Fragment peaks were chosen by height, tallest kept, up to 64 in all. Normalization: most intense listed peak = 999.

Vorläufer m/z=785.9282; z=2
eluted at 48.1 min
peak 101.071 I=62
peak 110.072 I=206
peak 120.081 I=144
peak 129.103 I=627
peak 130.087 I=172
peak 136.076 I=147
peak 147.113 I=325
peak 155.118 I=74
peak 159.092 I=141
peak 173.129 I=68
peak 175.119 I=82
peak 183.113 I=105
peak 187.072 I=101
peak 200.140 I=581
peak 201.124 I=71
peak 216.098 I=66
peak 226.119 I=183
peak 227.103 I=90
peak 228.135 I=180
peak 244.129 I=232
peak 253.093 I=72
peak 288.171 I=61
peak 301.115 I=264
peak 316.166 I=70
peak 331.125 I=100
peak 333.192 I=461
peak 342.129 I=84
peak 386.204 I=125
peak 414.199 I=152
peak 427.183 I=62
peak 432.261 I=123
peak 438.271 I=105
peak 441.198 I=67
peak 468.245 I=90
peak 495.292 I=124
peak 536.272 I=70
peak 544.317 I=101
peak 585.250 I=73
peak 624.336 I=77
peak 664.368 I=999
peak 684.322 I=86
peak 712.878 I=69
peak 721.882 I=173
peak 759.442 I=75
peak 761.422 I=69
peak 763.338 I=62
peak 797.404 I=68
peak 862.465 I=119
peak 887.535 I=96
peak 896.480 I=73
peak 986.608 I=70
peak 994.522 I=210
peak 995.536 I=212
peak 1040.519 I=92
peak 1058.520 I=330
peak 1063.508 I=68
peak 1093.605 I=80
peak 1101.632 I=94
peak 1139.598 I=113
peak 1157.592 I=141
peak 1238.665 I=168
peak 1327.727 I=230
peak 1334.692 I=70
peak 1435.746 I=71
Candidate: KDPEDVKEVVVWK
Conf.: almost certain, 99%
Competing matches: none close
Modifications: none
Chemical formula: C72H115N17O22
Share of listed intensity explained: 50%
Protein: Sorting nexin-15 (SNX15, Q9NRS6)
Organism: Homo sapiens
Measured neutral mass: 1569.842 Da
Identified fragments: 129.103 [y1-H2O], 130.087 [y1-NH3], 147.113 [y1], 159.092 [W immonium], 226.119 [b2-H2O], 227.103 [b2-NH3], 244.129 [b2], 316.166 [y2-NH3], 333.192 [y2], 342.129 [DPE internal], 432.261 [y3], 441.198 [PEDV internal], 585.250 [b5], 664.368 [y11^2+], 684.322 [b6], 712.878 [b12^2+], 721.882 [y12^2+], 759.442 [y6], 887.535 [y7], 986.608 [y8], 1040.519 [b9], 1101.632 [y9], 1139.598 [b10], 1238.665 [b11], 1327.727 [y11]

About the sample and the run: The sample under study is from Homo sapiens. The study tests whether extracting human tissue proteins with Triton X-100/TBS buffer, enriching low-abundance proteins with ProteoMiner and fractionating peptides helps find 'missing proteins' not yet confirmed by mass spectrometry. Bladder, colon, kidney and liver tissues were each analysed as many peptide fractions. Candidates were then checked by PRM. Sample conditions: material: bladder tissue; method: LC-MS/MS, Q Exactive HF. Proteolytic enzyme: trypsin. The method of fragmentation was HCD.